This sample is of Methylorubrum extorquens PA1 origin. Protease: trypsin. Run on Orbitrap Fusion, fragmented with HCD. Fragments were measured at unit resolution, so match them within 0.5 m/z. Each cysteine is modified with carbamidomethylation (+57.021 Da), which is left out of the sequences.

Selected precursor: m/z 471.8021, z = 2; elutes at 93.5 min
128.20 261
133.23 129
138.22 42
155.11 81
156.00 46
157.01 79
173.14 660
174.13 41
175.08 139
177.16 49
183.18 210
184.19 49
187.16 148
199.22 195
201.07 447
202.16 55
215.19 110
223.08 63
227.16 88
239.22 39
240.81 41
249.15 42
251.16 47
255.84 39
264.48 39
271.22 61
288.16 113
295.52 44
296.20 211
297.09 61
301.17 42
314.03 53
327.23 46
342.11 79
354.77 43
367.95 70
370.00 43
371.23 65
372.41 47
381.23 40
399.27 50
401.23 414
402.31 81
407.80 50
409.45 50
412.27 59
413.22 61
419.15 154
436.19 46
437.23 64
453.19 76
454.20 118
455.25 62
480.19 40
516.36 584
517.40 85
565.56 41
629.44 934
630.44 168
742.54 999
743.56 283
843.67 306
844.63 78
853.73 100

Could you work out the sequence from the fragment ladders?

The precursor at m/z 471.8021 with charge 2+ has a neutral mass of 941.590 Da.

Take water plus a proton (19.018) as the start and read the y series from the C-terminus:
y1 175.08: +156.06 = R
y2 288.16: +113.08 = L/I
y3 401.23: +113.07 = L/I
y4 516.36: +115.13 = D
y5 629.44: +113.08 = L/I
y6 742.54: +113.10 = L/I
y7 843.67: +101.13 = T
Remaining mass between the last y ion and MH+: 98.93 = V

matched_peptide = VTLLDLLR; calculated_mass = 941.591 Da. The ladders do not distinguish L from I.

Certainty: 99%
Peak labels: a2 173.14, y1 175.08, b2-H2O 183.18, b2 201.07, y2-NH3 271.22, y2 288.16, b3-H2O 296.20, y3 401.23, y3+i 402.31, y4 516.36, y4+i 517.40, y5 629.44, y5+i 630.44, y6 742.54, y6+i 743.56, y7 843.67, y7+i 844.63